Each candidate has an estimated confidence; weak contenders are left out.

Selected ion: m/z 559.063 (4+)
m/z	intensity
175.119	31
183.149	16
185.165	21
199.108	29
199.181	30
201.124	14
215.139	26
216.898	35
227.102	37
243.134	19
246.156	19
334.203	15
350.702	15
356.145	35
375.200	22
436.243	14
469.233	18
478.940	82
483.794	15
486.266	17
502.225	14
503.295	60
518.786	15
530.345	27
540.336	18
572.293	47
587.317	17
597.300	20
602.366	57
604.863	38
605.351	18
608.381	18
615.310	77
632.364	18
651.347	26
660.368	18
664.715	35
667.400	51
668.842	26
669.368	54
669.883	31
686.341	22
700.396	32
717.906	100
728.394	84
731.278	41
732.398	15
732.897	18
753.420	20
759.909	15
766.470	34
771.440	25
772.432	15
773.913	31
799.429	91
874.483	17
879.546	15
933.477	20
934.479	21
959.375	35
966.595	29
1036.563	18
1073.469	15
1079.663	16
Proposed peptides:
- EDRTLIAPEELSLVHNLRK (confident, 99%)
Modifications: none; Molecular formula: C97H165N29O31; Calculated monoisotopic mass: 2232.2226 Da; From protein: Small ribosomal subunit protein mS29 (Dap3, Q9ER88); Species: Mus musculus; Order not fixed by the main ion series: E1-T4, P8-E9, N16-K19
Marked peaks: int. PE-CO (199.108), int. LS (201.124), int. TL (215.139), int. PE (227.102), int. EL (243.134), y5++ (334.203), int. PEE (356.145), y12+++ (478.940), y8++ (483.794), int. DRTL (486.266), b4 (502.225), y4 (530.345), y9++ (540.336), a5 (587.317), b5-H2O (597.300), y10++ (604.863), b5 (615.310), y11-H2O++ (660.368), y5 (667.400), b12-H2O++ (668.842), a6 (700.396), y12++ (717.906), b6 (728.394), y13++ (753.420), y6 (766.470), a7 (771.440), b7 (799.429), y7 (879.546), y8 (966.595), y9 (1079.663)

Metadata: In terms of species, the sample is from Mus musculus. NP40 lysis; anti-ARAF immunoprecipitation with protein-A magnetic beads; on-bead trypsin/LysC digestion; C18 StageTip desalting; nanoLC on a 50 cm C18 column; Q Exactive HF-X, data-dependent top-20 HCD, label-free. Sample details: strain: NRAS-mutated mouse melanoma cells; material: cultured melanoma cells; medium: HAM F-12 with 10% fetal bovine serum; extract: anti-ARAF immunoprecipitation, on-bead tryptic digest. The proteins underwent trypsin digestion. Peptides were fragmented with HCD and the spectra were recorded on Q Exactive HF-X.